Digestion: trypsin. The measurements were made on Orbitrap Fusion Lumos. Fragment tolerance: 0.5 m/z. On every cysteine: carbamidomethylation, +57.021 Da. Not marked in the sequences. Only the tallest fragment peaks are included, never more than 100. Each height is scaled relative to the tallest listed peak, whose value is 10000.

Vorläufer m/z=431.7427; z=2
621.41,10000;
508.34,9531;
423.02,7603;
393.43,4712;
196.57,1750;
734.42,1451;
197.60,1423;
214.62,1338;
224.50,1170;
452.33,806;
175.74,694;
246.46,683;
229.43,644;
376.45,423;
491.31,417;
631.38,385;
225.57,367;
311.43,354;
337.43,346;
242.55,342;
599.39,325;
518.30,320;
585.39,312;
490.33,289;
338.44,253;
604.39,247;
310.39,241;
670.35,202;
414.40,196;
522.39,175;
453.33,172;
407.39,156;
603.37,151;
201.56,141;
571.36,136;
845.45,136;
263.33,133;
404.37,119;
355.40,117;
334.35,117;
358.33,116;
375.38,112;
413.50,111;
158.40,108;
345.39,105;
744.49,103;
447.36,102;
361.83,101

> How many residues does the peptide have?
Its length is 7 residues.

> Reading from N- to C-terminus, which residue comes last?
R (arginine).

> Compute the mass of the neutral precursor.
Using (m/z − 1.00728) × 2, the mass is 861.471 Da.

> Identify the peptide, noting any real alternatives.
* QLIDFAR | 0.99

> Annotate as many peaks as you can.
{"b2-H2O+": 224.50, "y2+": 246.46, "y5++": 311.43, "b3-H2O+": 337.43, "y3-NH3+": 376.45, "y3+": 393.43, "parent-H2O++": 423.02, "b4-H2O+": 452.33, "y4-H2O+": 490.33, "y4-NH3+": 491.31, "y4+": 508.34, "b5-H2O+": 599.39, "y5-NH3+": 604.39, "y5+": 621.41, "b6-H2O+": 670.35, "y6+": 734.42}

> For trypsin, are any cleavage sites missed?
No missed sites.

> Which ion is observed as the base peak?
The signal at m/z 621.41 is annotated y5+: the last 5 residues (IDFAR), charge 1+.

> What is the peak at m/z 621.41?
The m/z 621.41 peak is y5+, meaning the last 5 residues (IDFAR), charge 1+.

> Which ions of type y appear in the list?
y2, y3, y4, y5 and y6.